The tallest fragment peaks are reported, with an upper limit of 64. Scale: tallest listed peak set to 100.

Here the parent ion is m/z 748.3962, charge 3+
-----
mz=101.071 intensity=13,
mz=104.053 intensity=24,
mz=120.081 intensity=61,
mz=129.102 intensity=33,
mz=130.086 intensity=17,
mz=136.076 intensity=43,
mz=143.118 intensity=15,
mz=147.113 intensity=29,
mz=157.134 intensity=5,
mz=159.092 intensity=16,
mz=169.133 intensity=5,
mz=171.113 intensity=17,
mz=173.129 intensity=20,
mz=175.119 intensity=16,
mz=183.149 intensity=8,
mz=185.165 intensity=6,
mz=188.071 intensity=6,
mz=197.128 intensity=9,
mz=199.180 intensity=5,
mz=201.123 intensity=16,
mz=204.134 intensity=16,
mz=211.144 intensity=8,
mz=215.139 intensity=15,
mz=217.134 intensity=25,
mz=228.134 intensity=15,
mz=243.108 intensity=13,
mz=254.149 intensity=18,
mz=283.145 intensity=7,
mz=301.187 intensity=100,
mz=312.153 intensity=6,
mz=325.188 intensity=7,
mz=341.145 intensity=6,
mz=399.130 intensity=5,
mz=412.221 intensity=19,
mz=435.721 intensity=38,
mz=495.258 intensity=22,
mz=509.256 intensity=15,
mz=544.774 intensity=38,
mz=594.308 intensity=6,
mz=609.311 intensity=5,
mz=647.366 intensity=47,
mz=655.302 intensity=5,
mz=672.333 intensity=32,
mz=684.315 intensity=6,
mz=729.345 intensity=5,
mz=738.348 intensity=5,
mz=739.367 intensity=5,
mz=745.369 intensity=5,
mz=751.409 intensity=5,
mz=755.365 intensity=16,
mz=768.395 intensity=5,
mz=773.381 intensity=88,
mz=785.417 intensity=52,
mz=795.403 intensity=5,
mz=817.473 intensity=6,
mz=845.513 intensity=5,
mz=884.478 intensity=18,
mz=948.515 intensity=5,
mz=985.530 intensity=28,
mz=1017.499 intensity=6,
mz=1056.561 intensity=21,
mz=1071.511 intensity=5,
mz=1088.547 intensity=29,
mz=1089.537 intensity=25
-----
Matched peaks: 147.113: y1, 204.134: y2, 301.187: y3, 672.333: y6, 785.417: y7, 884.478: y8, 985.530: y9, 1056.561: y10, 773.381: b7, 1017.499: b9, 1088.547: b10, 129.102: y1-H2O, 130.086: y1-NH3, 412.221: y4-H2O, 655.302: y6-NH3, 768.395: y7-NH3, 755.365: b7-H2O, 1071.511: b10-NH3, 217.134: a2, 143.118: internal AV-CO, 169.133: internal PV-CO, 171.113: internal AV, 173.129: internal LS-CO, 197.128: internal PV, 201.123: internal LS, 228.134: internal LN, 243.108: internal NQ, 312.153: internal PVD, 101.071: imm(Q), 120.081: imm(F)
Candidate peptides:
1) FPVDLSNPFAVATVLNQEPGK (very strong)
Modifications: none | Chemical formula: C103H159N25O31 | Theoretical neutral mass: 2242.1634 Da | Explained intensity: 62% | Backbone bonds with an ion: 11 of 20 | Protein match: Cilia- and flagella-associated protein 221 (CFAP221, Q4G0U5) | Residues: 313-333 | Measured neutral mass: 2242.167 Da | Residues whose order the peaks leave open: F1-N7, P8-F9, N16-E18

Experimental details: Biological source: Homo sapiens. Recorded for this sample: material: ejaculated spermatozoa. Protein digestion was performed with trypsin. Tandem mass spectra were obtained by HCD.